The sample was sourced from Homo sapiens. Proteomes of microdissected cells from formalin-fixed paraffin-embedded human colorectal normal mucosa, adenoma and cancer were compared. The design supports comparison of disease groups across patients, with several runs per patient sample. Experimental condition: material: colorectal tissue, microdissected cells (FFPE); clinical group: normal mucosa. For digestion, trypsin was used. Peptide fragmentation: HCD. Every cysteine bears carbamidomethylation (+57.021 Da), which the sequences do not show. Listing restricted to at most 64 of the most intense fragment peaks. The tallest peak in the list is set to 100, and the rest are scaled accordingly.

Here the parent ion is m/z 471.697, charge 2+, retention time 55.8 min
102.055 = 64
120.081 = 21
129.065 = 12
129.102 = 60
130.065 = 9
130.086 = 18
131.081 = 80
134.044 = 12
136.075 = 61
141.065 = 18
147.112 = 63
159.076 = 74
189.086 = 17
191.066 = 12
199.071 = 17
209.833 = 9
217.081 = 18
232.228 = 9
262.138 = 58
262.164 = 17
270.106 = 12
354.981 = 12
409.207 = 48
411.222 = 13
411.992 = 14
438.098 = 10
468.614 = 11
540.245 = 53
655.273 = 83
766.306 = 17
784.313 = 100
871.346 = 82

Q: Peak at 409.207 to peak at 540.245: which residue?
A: Gap 131.038: methionine (M), residue mass 131.040.

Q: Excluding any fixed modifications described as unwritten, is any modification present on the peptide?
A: Yes, the peptide has deamidation on Q3.

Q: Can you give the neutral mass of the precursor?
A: The value is 941.379 Da, the product of (m/z − 1.00728) and 2.

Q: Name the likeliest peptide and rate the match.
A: {"ASQ[Deamidated]DMFDK": "99%"}

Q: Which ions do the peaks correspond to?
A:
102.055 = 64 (unknown)
120.081 = 21 (imm. F)
129.065 = 12 (unknown)
129.102 = 60 (y1-H2O)
130.065 = 9 (unknown)
130.086 = 18 (y1-NH3)
131.081 = 80 (a2)
134.044 = 12 (unknown)
136.075 = 61 (unknown)
141.065 = 18 (b2-H2O)
147.112 = 63 (y1)
159.076 = 74 (b2)
189.086 = 17 (internal SQ[Deamidated]-CO)
191.066 = 12 (unknown)
199.071 = 17 (internal SQ[Deamidated]-H2O)
209.833 = 9 (unknown)
217.081 = 18 (internal SQ[Deamidated])
232.228 = 9 (unknown)
262.138 = 58 (y2)
262.164 = 17 (unknown)
270.106 = 12 (b3-H2O)
354.981 = 12 (unknown)
409.207 = 48 (y3)
411.222 = 13 (unknown)
411.992 = 14 (unknown)
438.098 = 10 (unknown)
468.614 = 11 (unknown)
540.245 = 53 (y4)
655.273 = 83 (y5)
766.306 = 17 (y6-H2O)
784.313 = 100 (y6)
871.346 = 82 (y7)

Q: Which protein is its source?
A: Hydroxymethylglutaryl-CoA synthase, mitochondrial (HMGCS2, P54868), residues 359 to 366.

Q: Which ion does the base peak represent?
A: Assignment for m/z 784.313: y6, i.e. the last 6 residues (QDMFDK), charge 1+.

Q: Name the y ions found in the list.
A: y1, y2, y3, y4, y5, y6 and y7.

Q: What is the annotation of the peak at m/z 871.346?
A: For m/z 871.346, the assignment is y7: the last 7 residues (SQDMFDK), charge 1+.